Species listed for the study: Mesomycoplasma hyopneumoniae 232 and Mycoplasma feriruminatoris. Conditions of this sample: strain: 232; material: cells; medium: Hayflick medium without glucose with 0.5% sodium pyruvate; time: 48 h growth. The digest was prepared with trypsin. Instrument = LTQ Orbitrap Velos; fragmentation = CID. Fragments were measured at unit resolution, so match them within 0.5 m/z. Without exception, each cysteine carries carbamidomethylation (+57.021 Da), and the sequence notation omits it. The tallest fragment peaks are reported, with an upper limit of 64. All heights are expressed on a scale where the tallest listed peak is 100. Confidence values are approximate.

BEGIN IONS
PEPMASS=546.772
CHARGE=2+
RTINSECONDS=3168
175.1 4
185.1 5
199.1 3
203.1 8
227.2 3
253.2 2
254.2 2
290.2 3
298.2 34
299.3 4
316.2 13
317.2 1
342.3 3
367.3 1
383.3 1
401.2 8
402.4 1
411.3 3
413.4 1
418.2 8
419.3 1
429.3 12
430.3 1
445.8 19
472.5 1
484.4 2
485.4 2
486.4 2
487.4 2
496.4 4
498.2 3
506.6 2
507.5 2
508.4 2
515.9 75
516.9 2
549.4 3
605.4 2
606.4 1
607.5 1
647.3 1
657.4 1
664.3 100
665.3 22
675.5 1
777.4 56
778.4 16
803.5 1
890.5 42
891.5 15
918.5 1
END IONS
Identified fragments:
b2-H2O	185.1
b2	203.1
y2	290.2
b3-H2O	298.2
b3	316.2
y3-NH3 or a4	401.2
b4-H2O	411.3
y3	418.2
y3 M+1	419.3
b4	429.3
b4 M+1	430.3
y7 2+	445.8
y8-H2O 2+	487.4
y8 2+	496.4
y4	549.4
y5	664.3
y5 M+1	665.3
y6	777.4
y6 M+1	778.4
y7	890.5
y7 M+1	891.5
Proposed peptides: {"TTLIDMQDR": "confident, 99%"}
Intensity explained: 74% | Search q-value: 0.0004 | Protein match: NADH oxidase (NOxase) (nox, Q601A3) | Protein positions: 175-183 | Observed mass: 1091.529 Da | Order not fixed by the main ion series: D8-R9